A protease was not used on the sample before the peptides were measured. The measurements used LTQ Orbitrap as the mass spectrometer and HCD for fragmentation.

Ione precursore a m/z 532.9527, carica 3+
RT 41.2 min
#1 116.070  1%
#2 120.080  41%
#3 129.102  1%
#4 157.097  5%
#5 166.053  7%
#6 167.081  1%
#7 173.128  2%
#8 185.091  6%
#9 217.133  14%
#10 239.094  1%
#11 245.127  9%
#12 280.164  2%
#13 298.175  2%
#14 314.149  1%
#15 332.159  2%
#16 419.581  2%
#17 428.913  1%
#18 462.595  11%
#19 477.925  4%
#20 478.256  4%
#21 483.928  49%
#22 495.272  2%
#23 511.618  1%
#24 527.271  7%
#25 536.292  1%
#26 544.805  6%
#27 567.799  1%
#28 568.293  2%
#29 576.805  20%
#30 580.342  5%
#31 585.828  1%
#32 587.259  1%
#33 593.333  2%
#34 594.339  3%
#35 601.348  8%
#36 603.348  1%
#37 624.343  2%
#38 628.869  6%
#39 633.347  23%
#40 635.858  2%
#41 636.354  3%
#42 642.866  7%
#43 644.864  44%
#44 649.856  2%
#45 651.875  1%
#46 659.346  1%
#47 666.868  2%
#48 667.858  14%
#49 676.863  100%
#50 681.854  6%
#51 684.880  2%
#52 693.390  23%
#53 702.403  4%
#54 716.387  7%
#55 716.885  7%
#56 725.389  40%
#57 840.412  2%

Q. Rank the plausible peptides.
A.
* FPSIVGRPRHQGVM[Oxidation] 99%

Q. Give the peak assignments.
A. 166.053 (y1); 587.259 (y5); 840.412 (y7); 527.271 (y9(2+)); 576.805 (y10(2+)); 633.347 (y11(2+)); 676.863 (y12(2+)); 725.389 (y13(2+)); 483.928 (y13(3+)); 245.127 (b2); 332.159 (b3); 666.868 (b12(2+)); 495.272 (y9-CH4SO(2+)); 544.805 (y10-CH4SO(2+)); 568.293 (y10-NH3(2+)); 601.348 (y11-CH4SO(2+)); 644.864 (y12-CH4SO(2+)); 667.858 (y12-H2O(2+)); 693.390 (y13-CH4SO(2+)); 716.387 (y13-H2O(2+)); 314.149 (b3-H2O); 217.133 (a2); 511.618 (precursor-CH4SO(3+)); 129.102 (int. VG-CO); 157.097 (int. VG); 167.081 (int. PS-H2O); 185.091 (int. PS); 280.164 (int. PSI-H2O); 298.175 (int. PSI); 120.080 (immonium F); 716.885 (y13-H2O(2+)+i)